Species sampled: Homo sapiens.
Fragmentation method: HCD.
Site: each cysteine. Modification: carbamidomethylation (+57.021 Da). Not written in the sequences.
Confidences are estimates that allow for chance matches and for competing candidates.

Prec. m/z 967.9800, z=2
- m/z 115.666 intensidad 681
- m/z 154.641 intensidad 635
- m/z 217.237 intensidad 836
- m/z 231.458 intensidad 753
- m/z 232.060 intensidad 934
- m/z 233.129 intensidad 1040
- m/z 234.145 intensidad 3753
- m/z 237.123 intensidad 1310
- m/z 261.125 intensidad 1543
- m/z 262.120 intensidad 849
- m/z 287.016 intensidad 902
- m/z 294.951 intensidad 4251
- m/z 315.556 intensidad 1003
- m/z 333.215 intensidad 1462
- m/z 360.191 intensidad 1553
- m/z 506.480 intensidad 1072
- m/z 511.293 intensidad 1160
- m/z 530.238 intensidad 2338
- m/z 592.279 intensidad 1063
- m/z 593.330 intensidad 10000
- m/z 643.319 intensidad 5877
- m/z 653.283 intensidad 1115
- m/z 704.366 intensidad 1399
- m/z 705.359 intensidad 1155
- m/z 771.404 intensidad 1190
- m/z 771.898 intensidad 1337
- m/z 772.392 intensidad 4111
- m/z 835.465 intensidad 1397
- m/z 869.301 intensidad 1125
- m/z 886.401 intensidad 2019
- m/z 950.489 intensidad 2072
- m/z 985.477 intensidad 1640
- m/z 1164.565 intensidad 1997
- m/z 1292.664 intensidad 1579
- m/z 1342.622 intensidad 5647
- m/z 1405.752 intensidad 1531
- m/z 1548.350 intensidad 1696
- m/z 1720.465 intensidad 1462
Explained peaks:
int. PY-CO: 233.129
y2: 234.145
a2: 237.123
int. PY: 261.125
y3: 333.215
int. PYV: 360.191
b4: 530.238
y5: 593.330
b5: 643.319
y6-H2O: 704.366
y13++: 771.898
y7: 835.465
b7: 886.401
y8: 950.489
b8: 985.477
y10: 1164.565
b11: 1342.622
Leading candidate: TYQHLQDVDIEPYVSK (99%)
Chemical formula: C87H131N21O29
Monoisotopic mass: 1933.9422 Da
Error: +1.7 ppm
Matched intensity: 61%
From protein: C-Jun-amino-terminal kinase-interacting protein 4 (SPAG9, O60271)
Location: 1119-1134
Precursor neutral mass: 1933.945 Da
Residues whose order the peaks leave open: T1-Q3, I10-E11, P12-Y13, S15-K16